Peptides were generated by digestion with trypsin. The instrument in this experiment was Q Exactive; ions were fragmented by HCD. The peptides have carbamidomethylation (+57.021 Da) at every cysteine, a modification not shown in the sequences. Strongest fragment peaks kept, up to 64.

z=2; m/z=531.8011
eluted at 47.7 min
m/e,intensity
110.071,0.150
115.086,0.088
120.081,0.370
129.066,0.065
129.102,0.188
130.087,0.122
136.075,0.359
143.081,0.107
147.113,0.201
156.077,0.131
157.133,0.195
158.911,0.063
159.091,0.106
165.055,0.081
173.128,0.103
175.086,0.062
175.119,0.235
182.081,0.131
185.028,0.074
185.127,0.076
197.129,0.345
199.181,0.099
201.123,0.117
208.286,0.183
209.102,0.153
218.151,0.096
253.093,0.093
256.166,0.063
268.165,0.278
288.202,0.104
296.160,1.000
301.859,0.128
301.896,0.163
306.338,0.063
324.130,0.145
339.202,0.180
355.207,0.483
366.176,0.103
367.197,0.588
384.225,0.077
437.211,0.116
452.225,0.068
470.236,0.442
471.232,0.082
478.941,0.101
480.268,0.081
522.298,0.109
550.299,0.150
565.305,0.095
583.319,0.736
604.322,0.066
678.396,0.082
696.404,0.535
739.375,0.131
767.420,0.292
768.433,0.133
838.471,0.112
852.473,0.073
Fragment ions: 147.11 -> y1 +K; 218.15 -> y2 +A; 355.21 -> y3 +H; 470.24 -> y4 +D; 583.32 -> y5 +I; 696.40 -> y6 +L; 384.23 -> y7^2 +A; 838.47 -> y8 +A; 296.16 -> b3 +[-17.0265]-QLA; 367.20 -> b4 +A; 129.10 -> y1-18; 130.09 -> y1-17; 201.12 -> y2-17; 452.23 -> y4-18; 565.31 -> y5-18; 678.40 -> y6-18; 197.13 -> a2; 268.17 -> a3; 339.20 -> a4; 115.09 -> internal AA-28; 143.08 -> internal AA; 157.13 -> internal LA-28; 185.13 -> internal LA; 209.10 -> internal HA; 253.09 -> internal DH; 256.17 -> internal LAA; 324.13 -> internal DHA; 366.18 -> internal IDH; 437.21 -> internal IDHA; 110.07 -> Imm-H
Peptide call: [-17.0265]-QLAALIDHAK (prob. 0.99)
Formula: C48H79N13O14
Calculated mass: 1061.5869 Da
Backbone bonds with an ion: 8 of 9